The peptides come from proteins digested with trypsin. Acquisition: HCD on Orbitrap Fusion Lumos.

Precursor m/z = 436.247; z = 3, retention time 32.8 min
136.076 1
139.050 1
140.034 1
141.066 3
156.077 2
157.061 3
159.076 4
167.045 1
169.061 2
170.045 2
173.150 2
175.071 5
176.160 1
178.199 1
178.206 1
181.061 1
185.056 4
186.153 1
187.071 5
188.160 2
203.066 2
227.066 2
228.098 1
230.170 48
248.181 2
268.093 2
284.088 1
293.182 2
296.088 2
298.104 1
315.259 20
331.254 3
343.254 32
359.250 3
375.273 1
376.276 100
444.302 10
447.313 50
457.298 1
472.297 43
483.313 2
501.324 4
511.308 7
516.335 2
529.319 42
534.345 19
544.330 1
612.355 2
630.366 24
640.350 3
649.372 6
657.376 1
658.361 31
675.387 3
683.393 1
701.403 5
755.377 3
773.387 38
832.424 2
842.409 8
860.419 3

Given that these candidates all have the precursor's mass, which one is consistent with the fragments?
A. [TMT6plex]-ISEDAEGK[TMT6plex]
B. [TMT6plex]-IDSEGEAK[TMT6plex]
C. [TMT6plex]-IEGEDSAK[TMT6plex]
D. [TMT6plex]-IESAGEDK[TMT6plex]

Pick C, [TMT6plex]-IEGEDSAK[TMT6plex].

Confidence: firm
Marked peaks: 376.276 [y1]; 447.313 [y2]; 230.170 [whole tag]; 472.297 [b2]; 529.319 [b3]; 773.387 [b5]; 343.254 [b1]; 658.361 [b4]; 630.366 [a4]; 315.259 [a1]; 534.345 [y3]; 444.302 [a2]; 842.409 [b6-H2O]; 511.308 [b3-H2O]; 649.372 [y4]; 187.071 [internal EG]; 175.071 [internal DS-CO]; 185.056 [internal DS-H2O]; 159.076 [internal SA]; 501.324 [a3]; 755.377 [b5-H2O]; 640.350 [b4-H2O]; 860.419 [b6]; 141.066 [internal SA-H2O]; 359.250 [y1-NH3]; 516.335 [y3-H2O]; 832.424 [a6]; 203.066 [internal DS]; 169.061 [internal EG-H2O]